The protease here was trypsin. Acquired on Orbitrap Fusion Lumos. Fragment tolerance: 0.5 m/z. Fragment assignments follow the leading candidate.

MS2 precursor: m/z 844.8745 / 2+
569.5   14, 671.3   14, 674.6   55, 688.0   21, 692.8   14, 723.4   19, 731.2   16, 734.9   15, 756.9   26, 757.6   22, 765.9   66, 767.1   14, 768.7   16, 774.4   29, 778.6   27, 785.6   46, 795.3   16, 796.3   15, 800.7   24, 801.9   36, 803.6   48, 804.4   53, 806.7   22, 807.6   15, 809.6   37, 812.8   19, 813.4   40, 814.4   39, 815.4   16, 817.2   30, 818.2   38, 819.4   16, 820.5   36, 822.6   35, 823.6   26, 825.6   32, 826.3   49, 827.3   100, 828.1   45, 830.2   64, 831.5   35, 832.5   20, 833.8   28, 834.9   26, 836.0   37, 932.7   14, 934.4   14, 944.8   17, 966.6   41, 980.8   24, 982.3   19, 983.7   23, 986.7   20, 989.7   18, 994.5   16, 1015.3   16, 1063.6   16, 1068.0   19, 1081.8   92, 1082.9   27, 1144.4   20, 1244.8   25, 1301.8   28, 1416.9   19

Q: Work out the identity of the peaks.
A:
y7: 674.6
y8: 803.6
y9: 966.6
y10: 1081.8
y11: 1244.8
y12: 1301.8
y13: 1416.9
y14^2: 765.9
b7: 723.4
precursor-H2O^2: 836.0
y10 M+1: 1082.9

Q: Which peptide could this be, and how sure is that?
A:
1. SANDGYDYEGGSNVLK 0.99